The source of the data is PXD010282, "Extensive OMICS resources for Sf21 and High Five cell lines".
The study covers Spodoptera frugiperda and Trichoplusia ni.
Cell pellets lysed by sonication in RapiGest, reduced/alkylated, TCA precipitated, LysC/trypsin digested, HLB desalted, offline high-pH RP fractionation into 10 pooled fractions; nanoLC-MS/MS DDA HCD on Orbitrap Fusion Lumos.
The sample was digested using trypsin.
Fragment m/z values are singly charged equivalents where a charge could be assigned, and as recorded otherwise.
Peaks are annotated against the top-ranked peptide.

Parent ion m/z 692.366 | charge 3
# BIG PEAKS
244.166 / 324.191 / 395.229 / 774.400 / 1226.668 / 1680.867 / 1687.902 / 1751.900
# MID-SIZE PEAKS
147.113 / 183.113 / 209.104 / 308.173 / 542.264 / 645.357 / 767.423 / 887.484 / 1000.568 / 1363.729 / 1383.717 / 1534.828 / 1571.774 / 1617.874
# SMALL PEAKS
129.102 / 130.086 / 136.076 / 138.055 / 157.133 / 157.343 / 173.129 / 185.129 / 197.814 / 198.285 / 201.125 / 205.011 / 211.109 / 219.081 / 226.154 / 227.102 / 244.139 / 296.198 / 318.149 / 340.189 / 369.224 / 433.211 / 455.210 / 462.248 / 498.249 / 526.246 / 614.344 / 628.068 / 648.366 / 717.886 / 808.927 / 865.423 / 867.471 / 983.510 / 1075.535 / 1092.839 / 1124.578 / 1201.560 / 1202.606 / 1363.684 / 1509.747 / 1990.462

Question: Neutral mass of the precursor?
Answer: A neutral mass of 2074.076 Da follows from (m/z − 1.00728) × 3.

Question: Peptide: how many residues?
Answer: Peptide length = 19 residues.

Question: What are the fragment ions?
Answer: 147.113 y1 +K, 244.166 y2 +P, 645.357 y6, 774.400 y7 +E, 887.484 y8 +I, 1000.568 y9 +L, 1226.668 y11 +PE, 1363.729 y12 +H, 717.886 y13^2 +A, 767.423 y14^2 +V, 1680.867 y15 +M[Oxidation], 1751.900 y16 +A, 211.109 b2 +[Gln->pyro-Glu]-QV, 324.191 b3 +I, 395.229 b4 +A, 542.264 b5 +M[Oxidation], 1075.535 b10, 129.102 y1-H2O, 130.086 y1-NH3, 226.154 y2-H2O, 1687.902 y16-CH4SO, 183.113 a2, 296.198 a3, 157.133 int IA-CO, 185.129 int IA, 209.104 int AH, 219.081 int AM[Oxidation], 227.102 int PE, 308.173 int VAH, 318.149 int AM[Oxidation]V, 340.189 int PEL, 455.210 int M[Oxidation]VAH

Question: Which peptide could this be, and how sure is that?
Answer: [Gln->pyro-Glu]-QVIAM[Oxidation]VAHPELIESSNLPK
How sure: very high
Not ruled out: none

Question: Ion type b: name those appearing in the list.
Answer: b2, b3, b4, b5 and b10.